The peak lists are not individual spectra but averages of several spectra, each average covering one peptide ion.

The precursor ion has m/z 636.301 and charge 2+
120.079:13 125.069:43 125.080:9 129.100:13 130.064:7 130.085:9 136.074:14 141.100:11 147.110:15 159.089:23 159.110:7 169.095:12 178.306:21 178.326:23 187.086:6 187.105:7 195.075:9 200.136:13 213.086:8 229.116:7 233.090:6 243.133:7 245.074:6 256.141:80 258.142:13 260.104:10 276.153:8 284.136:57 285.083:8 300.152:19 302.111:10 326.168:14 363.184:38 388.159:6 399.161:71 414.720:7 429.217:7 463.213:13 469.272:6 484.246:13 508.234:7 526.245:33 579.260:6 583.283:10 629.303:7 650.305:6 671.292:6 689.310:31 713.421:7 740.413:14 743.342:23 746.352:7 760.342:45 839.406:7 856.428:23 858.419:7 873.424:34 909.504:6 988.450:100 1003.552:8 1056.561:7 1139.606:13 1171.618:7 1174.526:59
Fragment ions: 129.100 -> y1-H2O | 130.085 -> y1-NH3 | 136.074 -> imm Y | 147.110 -> y1 | 159.089 -> imm W | 229.116 -> int DI | 256.141 -> a2 | 258.142 -> y2-H2O | 276.153 -> y2 | 284.136 -> b2 | 300.152 -> int DIA | 302.111 -> int WD | 363.184 -> y3 | 399.161 -> b3 | 463.213 -> int DIAY | 508.234 -> y4-H2O | 526.245 -> y4 | 579.260 -> y9-NH3++ | 583.283 -> b5 | 671.292 -> y5-H2O | 689.310 -> y5 | 760.342 -> y6 | 873.424 -> y7 | 988.450 -> y8 | 1174.526 -> y9
Top hit: PWDIAYYSEK (almost certain, 99%)
Modifications: none | Calculated monoisotopic mass: 1270.5870 Da | Matched intensity: 63% | Protein: Oligopeptidase A (prlC, P27298) | Residues: 331-340 | Species: Escherichia coli

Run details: The sample is from Escherichia coli. The experiment used HCD for fragmentation.